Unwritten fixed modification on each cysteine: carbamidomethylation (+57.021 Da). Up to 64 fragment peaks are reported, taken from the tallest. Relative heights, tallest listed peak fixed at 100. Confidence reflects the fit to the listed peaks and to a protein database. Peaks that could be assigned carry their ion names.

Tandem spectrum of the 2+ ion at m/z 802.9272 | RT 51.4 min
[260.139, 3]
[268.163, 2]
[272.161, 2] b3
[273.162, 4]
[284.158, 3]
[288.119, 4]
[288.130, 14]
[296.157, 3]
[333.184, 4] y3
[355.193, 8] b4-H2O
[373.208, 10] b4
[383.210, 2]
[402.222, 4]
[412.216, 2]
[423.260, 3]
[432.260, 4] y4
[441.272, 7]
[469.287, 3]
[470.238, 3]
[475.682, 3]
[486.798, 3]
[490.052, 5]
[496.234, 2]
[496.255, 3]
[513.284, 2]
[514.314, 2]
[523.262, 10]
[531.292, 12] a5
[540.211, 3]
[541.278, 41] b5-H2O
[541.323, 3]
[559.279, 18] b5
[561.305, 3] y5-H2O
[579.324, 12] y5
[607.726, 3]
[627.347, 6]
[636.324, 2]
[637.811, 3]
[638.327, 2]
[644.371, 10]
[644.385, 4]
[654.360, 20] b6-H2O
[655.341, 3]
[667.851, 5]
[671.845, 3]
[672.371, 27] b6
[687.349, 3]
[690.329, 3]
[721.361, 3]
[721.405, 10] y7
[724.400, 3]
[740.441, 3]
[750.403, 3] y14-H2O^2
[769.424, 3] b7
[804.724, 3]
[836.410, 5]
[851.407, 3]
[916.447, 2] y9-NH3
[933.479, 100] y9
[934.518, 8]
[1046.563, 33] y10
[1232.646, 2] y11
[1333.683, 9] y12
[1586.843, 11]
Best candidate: SALTWLPDAAFVGTR, secure
Calculated monoisotopic mass: 1603.8358 Da
Precursor mass error: +2.5 ppm
Intensity explained: 65%
Bonds covered: 9 of 14
Protein: TonB-dependent receptor (CCNA_00138, A0A0H3C625)
Residues: 591-605
Taxon: Caulobacter vibrioides
Order not fixed by the main ion series: S1-L3, G13-R15

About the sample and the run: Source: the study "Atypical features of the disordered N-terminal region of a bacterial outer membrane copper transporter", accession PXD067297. Source organism: Caulobacter vibrioides NA1000. Recorded for this sample: strain: NA1000; medium: PYE. Protein cleavage by trypsin. The instrument in this experiment was timsTOF Pro.